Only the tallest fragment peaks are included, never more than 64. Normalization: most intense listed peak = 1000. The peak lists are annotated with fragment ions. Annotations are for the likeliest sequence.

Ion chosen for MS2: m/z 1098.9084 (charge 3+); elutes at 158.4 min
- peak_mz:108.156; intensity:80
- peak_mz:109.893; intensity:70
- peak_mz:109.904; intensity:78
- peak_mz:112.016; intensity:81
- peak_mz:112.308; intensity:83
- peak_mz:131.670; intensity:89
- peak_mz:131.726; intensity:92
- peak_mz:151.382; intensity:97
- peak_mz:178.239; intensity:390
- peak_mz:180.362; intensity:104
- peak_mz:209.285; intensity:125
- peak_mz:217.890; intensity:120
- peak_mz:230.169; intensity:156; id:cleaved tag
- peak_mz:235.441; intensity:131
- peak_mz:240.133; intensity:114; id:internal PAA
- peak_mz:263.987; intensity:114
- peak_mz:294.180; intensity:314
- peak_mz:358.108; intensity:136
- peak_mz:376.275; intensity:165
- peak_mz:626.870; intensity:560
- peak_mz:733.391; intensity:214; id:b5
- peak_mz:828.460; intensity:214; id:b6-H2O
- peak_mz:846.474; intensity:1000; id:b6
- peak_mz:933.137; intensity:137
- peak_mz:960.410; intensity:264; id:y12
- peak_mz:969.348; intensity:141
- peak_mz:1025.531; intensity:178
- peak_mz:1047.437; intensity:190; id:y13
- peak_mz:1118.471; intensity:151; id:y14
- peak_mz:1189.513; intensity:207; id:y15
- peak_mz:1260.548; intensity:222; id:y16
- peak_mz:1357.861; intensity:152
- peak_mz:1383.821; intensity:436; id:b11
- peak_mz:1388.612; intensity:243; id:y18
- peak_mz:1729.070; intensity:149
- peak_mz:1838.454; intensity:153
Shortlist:
1. (+229.16)-SSLESIPLTLLPAAAAAAGAAAASGGEEGGGGAGGR (good)
PTMs: a TMT 6/10/11-plex tag on the N-terminus
Elemental formula: C136[13C]4H233N40[15N]O50
Theoretical neutral mass: 3293.7055 Da
Explained intensity: 48%
Bond coverage: 9 of 35
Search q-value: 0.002
Protein: Exocyst complex component 8 (EXOC8, A0ABI7XLJ6)
Organism: Felis catus

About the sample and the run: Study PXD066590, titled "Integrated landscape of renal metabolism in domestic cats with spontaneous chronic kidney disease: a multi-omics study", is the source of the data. Taxonomy: Felis catus. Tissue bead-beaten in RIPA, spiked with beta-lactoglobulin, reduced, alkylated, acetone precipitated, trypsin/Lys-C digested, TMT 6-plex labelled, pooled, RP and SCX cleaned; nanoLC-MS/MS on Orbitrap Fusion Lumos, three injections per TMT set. Protease used: trypsin. These spectra were measured on Orbitrap Fusion Lumos.